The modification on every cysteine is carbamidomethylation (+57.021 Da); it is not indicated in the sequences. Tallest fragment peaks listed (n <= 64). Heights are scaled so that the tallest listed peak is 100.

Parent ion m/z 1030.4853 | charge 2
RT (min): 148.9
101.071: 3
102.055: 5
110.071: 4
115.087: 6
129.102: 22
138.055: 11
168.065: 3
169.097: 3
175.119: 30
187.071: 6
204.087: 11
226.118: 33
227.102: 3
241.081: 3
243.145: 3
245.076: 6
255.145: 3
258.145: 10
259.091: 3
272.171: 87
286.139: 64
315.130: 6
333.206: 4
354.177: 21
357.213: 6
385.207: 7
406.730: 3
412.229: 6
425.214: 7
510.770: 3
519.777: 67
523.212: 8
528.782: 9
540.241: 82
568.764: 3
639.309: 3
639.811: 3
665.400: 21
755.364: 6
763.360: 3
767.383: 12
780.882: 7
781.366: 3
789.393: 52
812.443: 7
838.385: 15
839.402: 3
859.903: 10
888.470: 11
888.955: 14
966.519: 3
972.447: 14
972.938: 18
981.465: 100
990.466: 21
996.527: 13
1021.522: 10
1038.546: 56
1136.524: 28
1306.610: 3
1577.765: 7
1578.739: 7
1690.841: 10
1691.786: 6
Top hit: ADVVPQQADPEFPRAS[Phospho]PR (prob. 99%)
Monoisotopic mass: 2058.9524 Da | Precursor mass error: +1.8 ppm | Matched intensity: 60% | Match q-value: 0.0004 | From protein: Calmodulin-regulated spectrin-associated protein 1 (CAMSAP1, Q5T5Y3) | Protein positions: 548-565 | Protein's organism: Homo sapiens | Observed mass: 2058.956 Da | Order not fixed by the main ion series: A1-D2, P5-D9, P10-F12, P13-S16
Peaks accounted for: 175.119 y_1 | 272.171 y_2 | 763.360 y_6 | 1136.524 y_9 | 568.764 y_9²⁺ | 838.385 y_14²⁺ | 187.071 b_2 | 286.139 b_3 | 385.207 b_4 | 255.145 y_2-NH3 | 412.229 y_4-H3PO4 | 812.443 y_7-H3PO4 | 1038.546 y_9-H3PO4 | 519.777 y_9-H3PO4²⁺ | 789.393 y_14-H3PO4²⁺ | 258.145 a_3 | 357.213 a_4 | 226.118 internal PQ | 227.102 internal PE | 315.130 internal QAD | 354.177 internal PQQ | 425.214 internal PQQA | 540.241 internal PQQAD | 101.071 imm. Q | 102.055 imm. E

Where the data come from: The sample analysed here came from Homo sapiens. Experimental condition: health: multiple myeloma; strain: AMO-1; extract: phosphopeptide enrichment (Fe3+-IMAC). The digestion used trypsin. Spectra were acquired by HCD fragmentation; the instrument was Q Exactive Plus.